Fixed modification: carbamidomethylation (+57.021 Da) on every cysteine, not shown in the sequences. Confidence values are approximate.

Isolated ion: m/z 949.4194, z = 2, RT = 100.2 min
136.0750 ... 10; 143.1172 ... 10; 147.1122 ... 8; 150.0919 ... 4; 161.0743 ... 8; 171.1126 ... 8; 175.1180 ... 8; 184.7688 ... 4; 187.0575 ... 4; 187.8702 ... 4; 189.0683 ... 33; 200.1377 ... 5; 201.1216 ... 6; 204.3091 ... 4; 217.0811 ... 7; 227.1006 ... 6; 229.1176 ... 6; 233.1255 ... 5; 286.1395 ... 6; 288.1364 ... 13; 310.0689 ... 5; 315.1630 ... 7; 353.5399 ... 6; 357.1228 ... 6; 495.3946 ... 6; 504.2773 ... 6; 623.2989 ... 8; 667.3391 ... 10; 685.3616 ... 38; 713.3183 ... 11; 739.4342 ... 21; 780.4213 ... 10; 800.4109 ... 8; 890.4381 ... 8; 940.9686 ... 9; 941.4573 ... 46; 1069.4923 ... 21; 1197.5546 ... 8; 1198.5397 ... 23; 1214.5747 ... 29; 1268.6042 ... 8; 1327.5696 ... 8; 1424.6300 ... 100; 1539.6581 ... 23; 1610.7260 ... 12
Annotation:
175.1180	y1
504.2773	y4
667.3391	y5
780.4213	y6
1069.4923	y8
1198.5397	y9
1327.5696	y10
1424.6300	y11
1539.6581	y12
189.0683	b2
288.1364	b3
161.0743	a2
143.1172	int. VA-28
171.1126	int. VA
201.1216	int. LS
227.1006	int. PE
286.1395	int. VAD
136.0750	immonium Y
Top candidate: GMVADPEECELYELSR, high
Modifications: only the fixed ones
Cleavages seen: 11 of 15
Precursor neutral mass: 1896.824 Da
Order not shown by the fragments: G1-M2, C9-E10, E13-S15

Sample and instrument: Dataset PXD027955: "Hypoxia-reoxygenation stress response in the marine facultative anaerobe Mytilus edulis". The sample under study is from Mytilus edulis. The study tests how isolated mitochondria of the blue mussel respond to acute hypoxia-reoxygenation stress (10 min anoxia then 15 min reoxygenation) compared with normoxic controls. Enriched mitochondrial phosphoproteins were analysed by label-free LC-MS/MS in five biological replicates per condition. Recorded for this sample: material: digestive gland mitochondria; extract: phosphoprotein enrichment; treatment: hypoxia-reoxygenation (10 min anoxia, 15 min reoxygenation). Digestion was done with trypsin. Acquisition was done on Q Exactive.